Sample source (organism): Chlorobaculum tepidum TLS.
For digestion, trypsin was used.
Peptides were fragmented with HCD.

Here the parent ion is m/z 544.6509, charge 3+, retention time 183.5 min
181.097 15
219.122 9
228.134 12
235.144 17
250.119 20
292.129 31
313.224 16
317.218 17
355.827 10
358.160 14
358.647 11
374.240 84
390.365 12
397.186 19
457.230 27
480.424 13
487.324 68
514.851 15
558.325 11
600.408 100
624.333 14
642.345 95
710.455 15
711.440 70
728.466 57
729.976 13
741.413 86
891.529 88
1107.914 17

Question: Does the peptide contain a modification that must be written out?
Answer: Negative.

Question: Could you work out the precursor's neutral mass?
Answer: With 1.00728 as the proton mass, (m/z − 1.00728) × 3 = 1630.931 Da.

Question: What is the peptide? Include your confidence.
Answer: GKLDEVVYQLIGGLK [confident]

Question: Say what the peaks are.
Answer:
| m/z | ion |
|---|---|
| 228.134 | int(IGG) |
| 292.129 | int(YQ) |
| 317.218 | y3 |
| 358.160 | int(LDE) |
| 374.240 | y4 |
| 457.230 | int(LDEV) |
| 487.324 | y5 |
| 600.408 | y6 |
| 624.333 | b6-H2O |
| 642.345 | b6 |
| 711.440 | y7-NH3 |
| 728.466 | y7 |
| 741.413 | b7 |
| 891.529 | y8 |

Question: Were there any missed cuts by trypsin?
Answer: 1; cleavage was missed after K2.

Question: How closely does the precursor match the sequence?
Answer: Theoretical m/z = 544.6504, thus error = +0.9 ppm.

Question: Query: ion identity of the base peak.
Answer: The m/z 600.408 peak is y6, meaning the last 6 residues (LIGGLK), charge 1+.